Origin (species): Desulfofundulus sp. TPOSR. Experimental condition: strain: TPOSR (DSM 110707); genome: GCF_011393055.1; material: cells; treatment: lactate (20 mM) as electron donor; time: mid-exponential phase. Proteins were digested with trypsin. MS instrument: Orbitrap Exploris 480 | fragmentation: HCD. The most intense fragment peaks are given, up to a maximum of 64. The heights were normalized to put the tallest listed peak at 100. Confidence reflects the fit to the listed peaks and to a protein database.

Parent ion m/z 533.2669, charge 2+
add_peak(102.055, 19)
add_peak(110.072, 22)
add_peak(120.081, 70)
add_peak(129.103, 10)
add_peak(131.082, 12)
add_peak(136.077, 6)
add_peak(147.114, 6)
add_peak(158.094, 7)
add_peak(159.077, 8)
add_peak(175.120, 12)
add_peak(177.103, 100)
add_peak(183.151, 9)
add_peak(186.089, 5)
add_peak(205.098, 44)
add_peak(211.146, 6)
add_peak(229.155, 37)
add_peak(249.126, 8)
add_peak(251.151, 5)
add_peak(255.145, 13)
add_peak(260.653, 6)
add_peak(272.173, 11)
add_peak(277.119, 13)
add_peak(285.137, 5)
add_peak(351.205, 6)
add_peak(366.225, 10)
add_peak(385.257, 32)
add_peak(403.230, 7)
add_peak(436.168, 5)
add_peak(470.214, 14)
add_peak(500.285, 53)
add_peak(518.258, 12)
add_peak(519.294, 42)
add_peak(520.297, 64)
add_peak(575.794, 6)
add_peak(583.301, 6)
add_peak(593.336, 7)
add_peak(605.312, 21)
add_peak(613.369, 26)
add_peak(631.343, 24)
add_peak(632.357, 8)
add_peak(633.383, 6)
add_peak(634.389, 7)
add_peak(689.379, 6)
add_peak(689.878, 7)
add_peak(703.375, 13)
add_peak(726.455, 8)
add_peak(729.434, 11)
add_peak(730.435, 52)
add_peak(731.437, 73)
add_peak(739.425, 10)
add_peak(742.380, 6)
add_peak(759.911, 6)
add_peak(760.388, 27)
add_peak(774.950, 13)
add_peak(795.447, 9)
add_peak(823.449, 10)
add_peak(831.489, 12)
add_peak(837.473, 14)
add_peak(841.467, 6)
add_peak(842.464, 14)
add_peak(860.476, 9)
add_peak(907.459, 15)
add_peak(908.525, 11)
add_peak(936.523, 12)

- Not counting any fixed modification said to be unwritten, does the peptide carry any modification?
  No, none.

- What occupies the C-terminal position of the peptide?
  Arginine, written R.

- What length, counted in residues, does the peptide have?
  Residue count: 9.

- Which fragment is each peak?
  175.120 -> y1 +R, 403.230 -> y3 +LD, 518.258 -> y4 +D, 631.343 -> y5 +I, 760.388 -> y6 +E, 907.459 -> y7 +F, 159.077 -> b2 +SA, 158.094 -> y1-NH3, 742.380 -> y6-H2O, 131.082 -> a2, 102.055 -> imm. E, 120.081 -> imm. F

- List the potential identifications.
  SAFEIDLDR
Conf.: near certain

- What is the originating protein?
  Transposase, IS4 family (SAMN02745219_03493, A0A1M6MPD2, Desulfofundulus thermosubterraneus), residues 375 to 383.